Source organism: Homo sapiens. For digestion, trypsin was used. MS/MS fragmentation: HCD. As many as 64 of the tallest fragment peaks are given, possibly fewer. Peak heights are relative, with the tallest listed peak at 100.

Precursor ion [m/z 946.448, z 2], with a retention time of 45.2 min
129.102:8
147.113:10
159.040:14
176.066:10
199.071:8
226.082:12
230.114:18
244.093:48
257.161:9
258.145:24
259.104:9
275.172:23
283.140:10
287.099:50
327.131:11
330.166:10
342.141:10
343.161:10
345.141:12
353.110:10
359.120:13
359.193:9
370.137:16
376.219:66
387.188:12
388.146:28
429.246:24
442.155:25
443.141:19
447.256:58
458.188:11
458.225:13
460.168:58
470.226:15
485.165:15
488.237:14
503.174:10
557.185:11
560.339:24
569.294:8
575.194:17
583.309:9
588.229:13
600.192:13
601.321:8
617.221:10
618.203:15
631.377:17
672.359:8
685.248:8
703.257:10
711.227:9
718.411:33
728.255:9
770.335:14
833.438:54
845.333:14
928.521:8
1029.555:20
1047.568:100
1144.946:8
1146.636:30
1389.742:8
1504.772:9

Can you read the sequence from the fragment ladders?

With m/z 946.448 and charge 2+, the precursor has a neutral mass of 1890.881 Da.

y ladder, starting at 19.018 for water plus a proton, read from the C-terminus:
y1 147.113: +128.095 = K
y2 275.172: +128.059 = Q
y3 376.219: +101.047 = T
y4 447.256: +71.037 = A
y5 560.339: +113.083 = L/I
y6 631.377: +71.038 = A
y7 718.411: +87.034 = S
y8 833.438: +115.027 = D
y10 1047.568: +214.130 = a gap that may be L/I + T (this step gives no order)
y11 1146.636: +99.068 = V
From the final y ion to the full peptide (MH+): 745.25 = a gap, not read here

For the b series, read from the N-terminus and start from a proton (1.007):
b1 159.040: +158.033 = D with the terminal +43.01
b2 287.099: +128.059 = Q
b3 388.146: +101.047 = T
b4 503.174: +115.028 = D
b5 618.203: +115.029 = D
b7 845.333: +227.130 = a gap that may be A + R, or L/I + N, or Q + V (this step gives no order)

Given the precursor mass, the b ion at 618.203 and the y ion at 1146.636 break bonds that are 128.06 apart: Q

Reading, N- to C-terminus: [Carbamyl]-DQTDDQV<214.130>DSALATQK (unresolved stretches are given as masses). L = Leu or Ile.

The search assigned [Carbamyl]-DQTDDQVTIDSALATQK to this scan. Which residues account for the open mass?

Gap 214.130 -> TI (214.132)
Its calculated mass is 1890.881 Da, and the precursor gives 1890.881.

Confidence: near certain, 99%
Fragment ions: y1-H2O (129.102); y1 (147.113); b1 (159.040); internal-QT (230.114); internal-DQ (244.093); y2-H2O (257.161); y2-NH3 (258.145); a2 (259.104); y2 (275.172); b2 (287.099); internal-QTD-H2O (327.131); internal-TID (330.166); internal-DQV (343.161); internal-QTD (345.141); internal-DDQ (359.120); y3-NH3 (359.193); b3-H2O (370.137); y3 (376.219); internal-IDSA (387.188); b3 (388.146); y4-H2O (429.246); y4 (447.256); internal-DDQV (458.188); internal-QTDD (460.168); b4-H2O (485.165); b4 (503.174); y5 (560.339); b5-H2O (600.192); b5 (618.203); y6 (631.377); y7 (718.411); b6-H2O (728.255); y8 (833.438); b7 (845.333); y10-H2O (1029.555); y10 (1047.568); y11 (1146.636)